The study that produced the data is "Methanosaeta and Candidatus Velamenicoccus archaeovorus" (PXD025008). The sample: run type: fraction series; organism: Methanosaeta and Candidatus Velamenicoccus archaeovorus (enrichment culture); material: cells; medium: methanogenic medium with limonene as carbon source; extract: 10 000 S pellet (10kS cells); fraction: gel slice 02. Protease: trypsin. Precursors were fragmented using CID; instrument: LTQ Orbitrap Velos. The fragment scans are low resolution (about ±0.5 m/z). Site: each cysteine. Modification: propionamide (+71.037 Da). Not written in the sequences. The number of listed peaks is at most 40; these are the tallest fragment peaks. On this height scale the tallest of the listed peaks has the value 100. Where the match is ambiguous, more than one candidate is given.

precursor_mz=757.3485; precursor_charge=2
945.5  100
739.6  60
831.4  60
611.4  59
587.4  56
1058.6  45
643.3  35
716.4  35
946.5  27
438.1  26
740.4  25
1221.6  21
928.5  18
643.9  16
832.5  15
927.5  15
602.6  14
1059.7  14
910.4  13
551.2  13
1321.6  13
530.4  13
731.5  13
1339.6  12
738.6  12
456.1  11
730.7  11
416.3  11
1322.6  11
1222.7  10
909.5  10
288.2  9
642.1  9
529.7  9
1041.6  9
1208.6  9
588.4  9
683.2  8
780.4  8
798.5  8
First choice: EYYLNDEGNQIR
Confidence: 99%
Alternatives: none
PTMs: none | Chemical formula: C65H96N18O24 | Monoisotopic mass: 1512.6845 Da | Error: -1.3 ppm | Cleavages seen: 9 of 11 | Observed mass: 1512.682 Da
Fragment annotation: 288.2 is y2 | 416.3 is y3 or y7++ | 438.1 is b3-H2O | 456.1 is b3 | 530.4 is y4 | 551.2 is b4-H2O | 587.4 is y5 | 588.4 is y5 M+1 | 611.4 is y10++ | 683.2 is b5 | 716.4 is y6 | 780.4 is b6-H2O | 798.5 is b6 | 831.4 is y7 | 832.5 is y7 M+1 | 909.5 is b7-H2O | 910.4 is b7-NH3 | 927.5 is b7 or y8-H2O | 928.5 is y8-NH3 | 945.5 is y8 | 946.5 is y8 M+1 | 1041.6 is y9-NH3 | 1058.6 is y9 | 1059.7 is y9 M+1 | 1208.6 is b10-H2O | 1221.6 is y10 | 1222.7 is y10 M+1 | 1321.6 is b11-H2O | 1339.6 is b11